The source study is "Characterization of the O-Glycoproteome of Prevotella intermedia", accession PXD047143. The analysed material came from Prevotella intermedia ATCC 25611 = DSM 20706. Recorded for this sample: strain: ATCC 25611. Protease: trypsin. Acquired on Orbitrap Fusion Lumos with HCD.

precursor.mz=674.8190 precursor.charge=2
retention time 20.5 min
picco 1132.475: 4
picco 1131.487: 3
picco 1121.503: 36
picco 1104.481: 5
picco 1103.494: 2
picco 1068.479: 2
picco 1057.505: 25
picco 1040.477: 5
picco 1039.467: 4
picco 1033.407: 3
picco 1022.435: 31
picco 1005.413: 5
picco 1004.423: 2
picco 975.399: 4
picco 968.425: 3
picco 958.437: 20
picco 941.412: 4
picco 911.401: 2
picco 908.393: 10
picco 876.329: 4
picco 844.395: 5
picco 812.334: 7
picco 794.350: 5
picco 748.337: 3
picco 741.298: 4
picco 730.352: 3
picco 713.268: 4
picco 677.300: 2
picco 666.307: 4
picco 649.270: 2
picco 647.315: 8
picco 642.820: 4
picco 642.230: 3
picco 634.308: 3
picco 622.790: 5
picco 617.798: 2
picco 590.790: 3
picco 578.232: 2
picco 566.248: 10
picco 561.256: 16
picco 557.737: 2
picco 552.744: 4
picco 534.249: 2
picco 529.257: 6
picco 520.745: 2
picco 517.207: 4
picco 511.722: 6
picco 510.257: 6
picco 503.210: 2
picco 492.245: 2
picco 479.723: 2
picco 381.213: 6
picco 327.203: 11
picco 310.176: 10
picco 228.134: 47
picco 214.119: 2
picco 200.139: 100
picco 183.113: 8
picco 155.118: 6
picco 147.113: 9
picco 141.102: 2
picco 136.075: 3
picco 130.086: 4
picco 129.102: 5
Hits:
1. NIVNNM(ox)HEAYK (confident)
Mods: oxidation on M6
Molecular formula: C57H89N17O19S
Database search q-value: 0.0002
Precursor neutral mass: 1347.623 Da
Ion assignments: 200.139 a2; 228.134 b2; 1121.503 y9; 1022.435 y8; 1057.505 y9-CH4SO; 958.437 y8-CH4SO; 561.256 y9++; 327.203 b3; 310.176 y2; 908.393 y7; 147.113 y1; 647.315 y5; 511.722 y8++; 381.213 y3; 529.257 y9-CH4SO++; 510.257 y4; 844.395 y7-CH4SO; 129.102 y1-H2O; 1040.477 b9 13C; 794.350 y6; 1005.413 y8-NH3; 1104.481 y9-NH3; 642.820 parent-CH4SO++; 1039.467 b9; 130.086 y1-NH3; 666.307 parent-NH3++; 552.744 y9-NH3++; 968.425 b8; 730.352 y6-CH4SO; 136.075 imm Y; 617.798 y10++; 1004.423 y8-H2O; 214.119 VN internal; 479.723 y8-CH4SO++; 503.210 y8-NH3++; 492.245 y4-H2O; 1103.494 y9-H2O